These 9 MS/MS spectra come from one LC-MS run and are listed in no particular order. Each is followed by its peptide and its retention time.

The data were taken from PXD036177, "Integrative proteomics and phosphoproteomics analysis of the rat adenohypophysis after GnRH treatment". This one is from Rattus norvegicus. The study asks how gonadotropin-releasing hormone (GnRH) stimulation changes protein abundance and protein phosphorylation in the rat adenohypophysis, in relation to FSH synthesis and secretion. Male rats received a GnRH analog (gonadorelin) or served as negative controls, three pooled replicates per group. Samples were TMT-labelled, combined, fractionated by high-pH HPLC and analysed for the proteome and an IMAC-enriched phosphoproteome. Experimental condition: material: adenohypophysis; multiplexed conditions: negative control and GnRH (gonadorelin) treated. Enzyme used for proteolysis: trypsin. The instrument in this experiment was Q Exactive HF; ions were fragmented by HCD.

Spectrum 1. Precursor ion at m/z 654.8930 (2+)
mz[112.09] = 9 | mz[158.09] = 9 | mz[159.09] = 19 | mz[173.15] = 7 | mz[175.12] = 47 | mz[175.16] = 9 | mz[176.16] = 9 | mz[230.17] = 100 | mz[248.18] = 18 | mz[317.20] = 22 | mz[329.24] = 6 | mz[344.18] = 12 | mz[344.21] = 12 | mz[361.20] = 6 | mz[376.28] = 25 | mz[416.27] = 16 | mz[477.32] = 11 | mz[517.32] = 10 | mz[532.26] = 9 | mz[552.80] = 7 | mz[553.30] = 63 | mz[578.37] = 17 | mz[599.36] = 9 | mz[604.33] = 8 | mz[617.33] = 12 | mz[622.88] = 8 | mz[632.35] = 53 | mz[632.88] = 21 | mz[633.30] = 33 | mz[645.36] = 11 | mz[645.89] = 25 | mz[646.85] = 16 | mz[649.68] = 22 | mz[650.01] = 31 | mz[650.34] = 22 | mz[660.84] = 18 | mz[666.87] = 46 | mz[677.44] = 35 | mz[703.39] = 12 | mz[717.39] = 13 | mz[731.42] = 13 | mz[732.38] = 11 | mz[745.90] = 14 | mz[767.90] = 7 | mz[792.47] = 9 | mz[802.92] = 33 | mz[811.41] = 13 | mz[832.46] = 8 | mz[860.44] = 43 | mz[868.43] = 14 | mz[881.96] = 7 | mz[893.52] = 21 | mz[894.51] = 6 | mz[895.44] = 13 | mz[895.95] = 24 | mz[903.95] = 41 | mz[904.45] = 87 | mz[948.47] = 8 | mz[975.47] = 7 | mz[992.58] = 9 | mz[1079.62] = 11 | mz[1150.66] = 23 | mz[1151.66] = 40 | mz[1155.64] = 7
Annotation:
mz,ion
230.17,cleaved tag
632.35,b4
677.44,y4
376.28,y1
645.89,parent-H2O++
317.20,b1
893.52,y6
578.37,y3
416.27,b2
731.42,b5
477.32,y2
517.32,b3
992.58,y7
792.47,y5
832.46,b6
Assignment: (tmt)-SVTDVTTK(tmt)
How sure: 0.99
Likely also present: (tmt)-NSSDK(tmt)DQSLGNWR (3+, m/z 655.68): y1 175.12, y2 361.20, y4 532.26, y6 732.38, y7 860.44, y8 975.47
RT: 24.6 min

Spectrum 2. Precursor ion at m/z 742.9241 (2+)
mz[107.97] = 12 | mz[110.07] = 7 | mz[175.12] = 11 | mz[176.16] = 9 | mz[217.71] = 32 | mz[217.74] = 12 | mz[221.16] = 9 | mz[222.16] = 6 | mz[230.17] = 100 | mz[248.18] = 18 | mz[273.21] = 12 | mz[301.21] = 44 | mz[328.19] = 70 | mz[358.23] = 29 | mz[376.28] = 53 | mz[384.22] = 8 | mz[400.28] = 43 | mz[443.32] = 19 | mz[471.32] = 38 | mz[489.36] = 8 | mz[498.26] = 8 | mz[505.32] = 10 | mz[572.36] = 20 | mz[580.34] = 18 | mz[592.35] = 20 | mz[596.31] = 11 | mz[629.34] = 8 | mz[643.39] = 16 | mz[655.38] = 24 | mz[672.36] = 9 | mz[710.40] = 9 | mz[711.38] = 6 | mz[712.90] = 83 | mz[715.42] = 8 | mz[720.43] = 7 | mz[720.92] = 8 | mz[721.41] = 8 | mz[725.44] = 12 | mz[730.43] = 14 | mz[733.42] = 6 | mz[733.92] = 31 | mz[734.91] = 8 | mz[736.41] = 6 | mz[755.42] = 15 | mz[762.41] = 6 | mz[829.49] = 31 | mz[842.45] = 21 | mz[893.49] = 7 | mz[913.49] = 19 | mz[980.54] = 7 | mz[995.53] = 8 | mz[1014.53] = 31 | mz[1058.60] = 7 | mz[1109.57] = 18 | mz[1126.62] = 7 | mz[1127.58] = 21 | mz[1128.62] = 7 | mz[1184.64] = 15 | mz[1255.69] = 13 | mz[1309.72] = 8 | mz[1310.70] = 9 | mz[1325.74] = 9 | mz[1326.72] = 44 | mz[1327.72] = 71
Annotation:
mz,ion
230.17,cleaved tag
376.28,y1
301.21,b1
471.32,b3
1014.53,y7
733.92,parent-H2O++
358.23,b2
842.45,y5
572.36,b4
592.35,y3
443.32,a3
913.49,y6
1109.57,b9
643.39,b5
1184.64,y9
755.42,y4
730.43,b6
273.21,a1
505.32,y2
893.49,b7
980.54,b8
Assignment: (tmt)-AGITASYSEK(tmt)
How sure: 0.99
RT: 27.3 min

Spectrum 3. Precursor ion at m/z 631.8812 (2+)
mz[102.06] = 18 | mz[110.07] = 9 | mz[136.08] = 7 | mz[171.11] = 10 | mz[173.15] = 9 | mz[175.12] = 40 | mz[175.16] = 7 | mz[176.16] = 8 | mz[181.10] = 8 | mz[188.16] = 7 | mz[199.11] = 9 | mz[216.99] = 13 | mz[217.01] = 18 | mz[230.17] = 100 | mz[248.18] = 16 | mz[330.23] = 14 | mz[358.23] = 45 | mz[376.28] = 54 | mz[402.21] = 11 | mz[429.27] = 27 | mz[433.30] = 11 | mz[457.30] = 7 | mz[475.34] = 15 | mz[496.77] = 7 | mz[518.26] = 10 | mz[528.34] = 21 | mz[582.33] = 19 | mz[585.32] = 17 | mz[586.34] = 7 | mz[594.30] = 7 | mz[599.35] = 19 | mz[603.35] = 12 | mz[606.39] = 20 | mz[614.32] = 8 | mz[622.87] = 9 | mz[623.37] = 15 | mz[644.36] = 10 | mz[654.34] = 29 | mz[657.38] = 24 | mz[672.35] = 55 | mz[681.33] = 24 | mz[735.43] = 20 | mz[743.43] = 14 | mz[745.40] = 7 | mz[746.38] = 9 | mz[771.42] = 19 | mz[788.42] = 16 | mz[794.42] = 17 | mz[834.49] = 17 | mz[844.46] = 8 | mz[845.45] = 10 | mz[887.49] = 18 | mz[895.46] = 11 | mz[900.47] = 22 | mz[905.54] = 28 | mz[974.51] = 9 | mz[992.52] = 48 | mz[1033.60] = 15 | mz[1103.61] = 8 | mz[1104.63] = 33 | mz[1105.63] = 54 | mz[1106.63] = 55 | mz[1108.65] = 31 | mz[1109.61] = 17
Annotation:
mz,ion
230.17,cleaved tag
376.28,y1
358.23,b1
905.54,y6
429.27,b2
657.38,b4
528.34,b3
606.39,y3
735.43,y4
887.49,b6
102.06,E immonium
834.49,y5
788.42,b5
475.34,y2
623.37,parent-NH3++
330.23,a1
622.87,parent-H2O++
Assignment: (tmt)-QAVEMVK(tmt)
How sure: 0.99
RT: 28.4 min

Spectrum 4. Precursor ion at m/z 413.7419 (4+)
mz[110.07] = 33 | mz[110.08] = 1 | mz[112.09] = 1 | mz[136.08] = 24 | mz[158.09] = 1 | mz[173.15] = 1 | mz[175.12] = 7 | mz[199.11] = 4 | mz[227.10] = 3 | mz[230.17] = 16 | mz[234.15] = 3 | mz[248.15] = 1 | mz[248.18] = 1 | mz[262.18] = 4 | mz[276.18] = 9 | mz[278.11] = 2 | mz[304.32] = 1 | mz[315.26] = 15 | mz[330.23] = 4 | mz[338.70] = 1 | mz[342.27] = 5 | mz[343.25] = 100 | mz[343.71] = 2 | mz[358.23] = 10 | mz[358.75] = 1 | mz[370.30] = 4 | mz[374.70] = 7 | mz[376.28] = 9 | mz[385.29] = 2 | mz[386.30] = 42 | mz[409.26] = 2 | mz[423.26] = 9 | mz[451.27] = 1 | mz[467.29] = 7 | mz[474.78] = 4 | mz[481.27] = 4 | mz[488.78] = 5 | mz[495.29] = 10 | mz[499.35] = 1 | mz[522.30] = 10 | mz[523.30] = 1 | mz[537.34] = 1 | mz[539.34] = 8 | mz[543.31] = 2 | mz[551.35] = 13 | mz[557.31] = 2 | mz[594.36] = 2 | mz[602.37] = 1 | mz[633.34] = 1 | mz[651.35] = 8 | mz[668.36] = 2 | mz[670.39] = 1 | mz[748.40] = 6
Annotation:
mz,ion
110.07,H immonium
136.08,Y immonium
230.17,cleaved tag
376.28,y1
423.26,b3++
539.34,y2
488.78,b4++
557.31,b5++
338.70,y3++
358.75,b2++
Assignment: (tmt)-K(tmt)EEMHYK(tmt)
How sure: 0.95
RT: 18.0 min

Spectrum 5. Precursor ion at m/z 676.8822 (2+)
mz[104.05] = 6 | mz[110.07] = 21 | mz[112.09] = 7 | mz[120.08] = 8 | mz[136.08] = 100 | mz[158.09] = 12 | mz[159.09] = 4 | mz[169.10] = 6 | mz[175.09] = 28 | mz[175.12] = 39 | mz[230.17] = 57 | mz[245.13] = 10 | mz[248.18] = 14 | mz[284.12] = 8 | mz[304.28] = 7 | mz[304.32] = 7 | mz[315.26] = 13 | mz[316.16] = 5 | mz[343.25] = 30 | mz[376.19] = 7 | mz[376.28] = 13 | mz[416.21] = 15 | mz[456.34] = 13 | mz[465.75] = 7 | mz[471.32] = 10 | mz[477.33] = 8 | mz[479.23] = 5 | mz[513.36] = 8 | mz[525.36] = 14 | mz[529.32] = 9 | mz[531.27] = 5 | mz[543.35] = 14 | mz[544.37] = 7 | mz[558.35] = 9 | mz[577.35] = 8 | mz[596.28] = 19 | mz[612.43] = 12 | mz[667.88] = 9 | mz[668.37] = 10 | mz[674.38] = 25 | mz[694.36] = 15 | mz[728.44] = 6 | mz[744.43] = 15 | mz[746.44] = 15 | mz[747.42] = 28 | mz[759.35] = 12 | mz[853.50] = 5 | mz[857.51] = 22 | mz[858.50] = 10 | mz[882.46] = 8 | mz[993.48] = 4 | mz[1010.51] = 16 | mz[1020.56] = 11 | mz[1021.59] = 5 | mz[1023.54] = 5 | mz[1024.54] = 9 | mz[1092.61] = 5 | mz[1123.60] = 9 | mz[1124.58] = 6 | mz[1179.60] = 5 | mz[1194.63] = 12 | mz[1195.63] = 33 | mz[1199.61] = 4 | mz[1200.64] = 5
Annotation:
mz,ion
136.08,Y immonium
230.17,cleaved tag
175.12,y1
343.25,b1
857.51,b5
1010.51,y8
744.43,b4
315.26,a1
158.09,y1-NH3
1020.56,b6
471.32,b2
245.13,y2-NH3
668.37,parent-NH3++
667.88,parent-H2O++
558.35,b3
882.46,y7
112.09,R-NH3 immonium
316.16,y3-NH3
479.23,y4-NH3
993.48,y8-NH3
159.09,W immonium
Assignment: (tmt)-LQSWLYASR
How sure: 0.99
RT: 45.3 min

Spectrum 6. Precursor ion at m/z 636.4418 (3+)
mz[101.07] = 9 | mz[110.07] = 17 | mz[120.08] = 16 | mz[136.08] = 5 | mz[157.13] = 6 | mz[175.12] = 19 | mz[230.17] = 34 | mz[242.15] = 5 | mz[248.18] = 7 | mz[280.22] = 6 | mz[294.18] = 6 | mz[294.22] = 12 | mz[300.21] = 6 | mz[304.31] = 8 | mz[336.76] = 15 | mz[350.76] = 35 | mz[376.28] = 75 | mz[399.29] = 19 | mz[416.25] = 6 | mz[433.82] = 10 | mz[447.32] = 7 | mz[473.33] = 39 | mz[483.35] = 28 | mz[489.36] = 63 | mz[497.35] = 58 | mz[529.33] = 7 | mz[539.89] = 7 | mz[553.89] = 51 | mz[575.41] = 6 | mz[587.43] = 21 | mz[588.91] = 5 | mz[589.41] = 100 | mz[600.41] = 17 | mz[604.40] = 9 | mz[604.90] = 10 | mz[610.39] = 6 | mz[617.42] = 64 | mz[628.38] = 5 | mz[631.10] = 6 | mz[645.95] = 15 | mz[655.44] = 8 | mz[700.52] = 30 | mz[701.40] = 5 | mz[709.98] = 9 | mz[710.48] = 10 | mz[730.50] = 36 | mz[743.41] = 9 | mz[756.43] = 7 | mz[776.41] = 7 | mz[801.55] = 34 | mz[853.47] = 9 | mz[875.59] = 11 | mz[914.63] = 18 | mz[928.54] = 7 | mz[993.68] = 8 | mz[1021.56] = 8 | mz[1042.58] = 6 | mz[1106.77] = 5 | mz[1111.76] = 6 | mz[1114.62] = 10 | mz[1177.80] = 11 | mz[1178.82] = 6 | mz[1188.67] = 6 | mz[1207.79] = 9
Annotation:
mz,ion
589.41,b7++
376.28,y1
617.42,y3
489.36,y2
497.35,b5++
553.89,b6++
730.50,y4
350.76,b2++
230.17,cleaved tag
801.55,y5
700.52,b2
587.43,b1
399.29,b3++
914.63,y6
645.95,b8++
294.22,b1++
1177.80,b7
710.48,b9++ 13C
604.90,y9++ 13C
604.40,y9++
1207.79,y9
709.98,b9++
101.07,Q immonium
993.68,b5
294.18,int(PPV)
1106.77,b6
242.15,int(IQ)
Assignment: (tmt)-K(tmt)LPPVLAIQLK(tmt)
How sure: 0.99
RT: 47.9 min

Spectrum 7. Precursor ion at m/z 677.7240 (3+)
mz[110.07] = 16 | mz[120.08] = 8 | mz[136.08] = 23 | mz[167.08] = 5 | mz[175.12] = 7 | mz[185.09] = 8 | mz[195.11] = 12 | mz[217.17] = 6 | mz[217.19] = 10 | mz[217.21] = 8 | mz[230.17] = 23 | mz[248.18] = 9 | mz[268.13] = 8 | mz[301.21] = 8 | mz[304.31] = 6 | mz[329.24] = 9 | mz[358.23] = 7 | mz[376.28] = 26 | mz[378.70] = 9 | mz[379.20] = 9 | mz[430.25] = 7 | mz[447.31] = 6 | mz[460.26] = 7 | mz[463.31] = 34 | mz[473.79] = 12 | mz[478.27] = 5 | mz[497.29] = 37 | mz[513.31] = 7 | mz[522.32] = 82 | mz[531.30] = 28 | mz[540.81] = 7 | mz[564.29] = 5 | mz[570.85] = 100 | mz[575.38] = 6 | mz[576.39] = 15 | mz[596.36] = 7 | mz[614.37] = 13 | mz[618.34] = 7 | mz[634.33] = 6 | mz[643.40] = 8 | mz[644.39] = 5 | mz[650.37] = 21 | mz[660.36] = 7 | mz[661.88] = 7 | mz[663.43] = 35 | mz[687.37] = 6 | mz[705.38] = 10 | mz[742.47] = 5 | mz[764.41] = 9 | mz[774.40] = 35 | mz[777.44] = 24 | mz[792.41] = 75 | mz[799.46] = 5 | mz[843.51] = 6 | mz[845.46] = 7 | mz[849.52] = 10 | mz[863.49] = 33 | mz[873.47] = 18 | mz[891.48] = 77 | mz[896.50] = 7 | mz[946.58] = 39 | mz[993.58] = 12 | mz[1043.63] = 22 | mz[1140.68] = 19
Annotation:
mz,ion
570.85,y9++
522.32,y8++
891.48,b7
792.41,b6
946.58,y7
663.43,y4
774.40,b6-H2O
463.31,y2
863.49,a7
376.28,y1
136.08,Y immonium
230.17,cleaved tag
1043.63,y8
1140.68,y9
873.47,b7-H2O
576.39,y3
195.11,int(PP)
473.79,y7++
705.38,b5
849.52,y6
379.20,int(PPPS)
764.41,a6
185.09,int(PS)
301.21,b1
358.23,b2
513.31,y8-H2O++
618.34,b4
687.37,b5-H2O
167.08,int(PS-H2O)
478.27,int(PPPSV)
Assignment: (tmt)-AGPYSSVPPPSVSLSK(tmt)
How sure: 0.99
RT: 40.9 min

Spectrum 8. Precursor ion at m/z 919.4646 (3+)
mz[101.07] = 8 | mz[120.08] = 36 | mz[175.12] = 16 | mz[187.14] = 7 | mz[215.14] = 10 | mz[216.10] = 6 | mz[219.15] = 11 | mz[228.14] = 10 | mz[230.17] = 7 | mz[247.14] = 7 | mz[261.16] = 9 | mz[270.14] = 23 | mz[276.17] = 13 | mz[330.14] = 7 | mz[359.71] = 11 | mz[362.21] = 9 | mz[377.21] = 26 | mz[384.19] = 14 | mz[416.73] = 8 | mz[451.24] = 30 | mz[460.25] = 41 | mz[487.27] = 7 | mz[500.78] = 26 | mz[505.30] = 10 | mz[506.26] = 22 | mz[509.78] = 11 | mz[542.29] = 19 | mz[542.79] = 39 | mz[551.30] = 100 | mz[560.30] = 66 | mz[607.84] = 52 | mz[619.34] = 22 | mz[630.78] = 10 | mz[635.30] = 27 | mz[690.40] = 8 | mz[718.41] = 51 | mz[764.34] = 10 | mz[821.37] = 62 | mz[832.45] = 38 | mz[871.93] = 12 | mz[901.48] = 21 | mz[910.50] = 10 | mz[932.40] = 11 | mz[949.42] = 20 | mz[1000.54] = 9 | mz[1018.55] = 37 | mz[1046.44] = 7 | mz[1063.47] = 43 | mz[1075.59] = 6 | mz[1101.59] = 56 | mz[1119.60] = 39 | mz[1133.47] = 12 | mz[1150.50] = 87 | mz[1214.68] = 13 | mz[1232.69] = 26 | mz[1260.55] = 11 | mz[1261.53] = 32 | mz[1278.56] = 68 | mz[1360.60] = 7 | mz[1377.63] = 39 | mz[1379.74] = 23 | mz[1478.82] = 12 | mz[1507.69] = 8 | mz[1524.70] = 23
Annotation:
mz,ion
1150.50,y10
1278.56,y11
821.37,y7
1101.59,b8-H2O
718.41,b4
1063.47,y9
1377.63,y12
1119.60,b8
832.45,b5
1018.55,b7
120.08,F immonium
1261.53,y11-NH3
635.30,y5
377.21,y3
1232.69,b9
1524.70,y13
1379.74,b10
506.26,y4
619.34,b3
901.48,b6-H2O
949.42,y8
175.12,y1
1214.68,b9-H2O
276.17,y2
1478.82,b11
1133.47,y10-NH3
1260.55,y11-H2O
932.40,y8-NH3
219.15,int(FV-CO)
228.14,int(VQ)
630.78,y11-H2O++
215.14,int(TL)
505.30,b2
764.34,y6
1000.54,b7-H2O
362.21,int(TLF)
261.16,int(LF)
101.07,Q immonium
247.14,int(FV)
1360.60,y12-NH3
187.14,int(TL-CO)
230.17,cleaved tag
1046.44,y9-NH3
330.14,int(QSN)
216.10,int(QS)
Assignment: (tmt)-FQNVNSVTLFVQSNQGEEETTR
How sure: 0.99
RT: 46.6 min

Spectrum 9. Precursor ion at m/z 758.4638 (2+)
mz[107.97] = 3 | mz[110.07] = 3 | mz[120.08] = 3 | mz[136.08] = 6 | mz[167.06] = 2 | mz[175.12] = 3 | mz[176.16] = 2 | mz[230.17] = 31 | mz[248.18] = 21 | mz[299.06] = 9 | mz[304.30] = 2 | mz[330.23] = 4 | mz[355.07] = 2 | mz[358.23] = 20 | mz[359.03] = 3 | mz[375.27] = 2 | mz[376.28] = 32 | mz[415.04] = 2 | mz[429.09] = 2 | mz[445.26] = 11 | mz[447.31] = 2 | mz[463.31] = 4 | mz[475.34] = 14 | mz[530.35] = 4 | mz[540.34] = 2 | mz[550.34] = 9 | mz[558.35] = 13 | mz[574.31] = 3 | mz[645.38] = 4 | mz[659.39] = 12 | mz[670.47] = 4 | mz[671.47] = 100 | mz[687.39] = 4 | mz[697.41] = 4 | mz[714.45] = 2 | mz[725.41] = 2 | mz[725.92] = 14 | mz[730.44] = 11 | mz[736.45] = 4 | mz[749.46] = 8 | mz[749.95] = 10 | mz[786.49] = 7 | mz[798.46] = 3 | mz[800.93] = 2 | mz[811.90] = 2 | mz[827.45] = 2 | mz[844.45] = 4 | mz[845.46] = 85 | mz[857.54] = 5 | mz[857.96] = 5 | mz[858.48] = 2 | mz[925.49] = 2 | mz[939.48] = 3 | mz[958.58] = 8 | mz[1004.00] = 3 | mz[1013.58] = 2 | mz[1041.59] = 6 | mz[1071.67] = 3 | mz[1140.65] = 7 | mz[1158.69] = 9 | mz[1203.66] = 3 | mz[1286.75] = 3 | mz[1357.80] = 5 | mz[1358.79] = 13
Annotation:
mz,ion
671.47,y4
845.46,b6
376.28,y1
230.17,cleaved tag
358.23,b1
475.34,y2
558.35,b3
659.39,b4
730.44,b5
445.26,b2
749.95,parent-NH3++
1158.69,y9
958.58,y7
749.46,parent-H2O++
1140.65,b9
786.49,y5
1041.59,b8
857.54,y6
330.23,a1
530.35,a3
1071.67,y8
827.45,b6-H2O
1013.58,a8
925.49,b7-NH3
540.34,b3-H2O
Assignment: (tmt)-QSLTADPVVK(tmt)
How sure: 0.99
RT: 33.0 min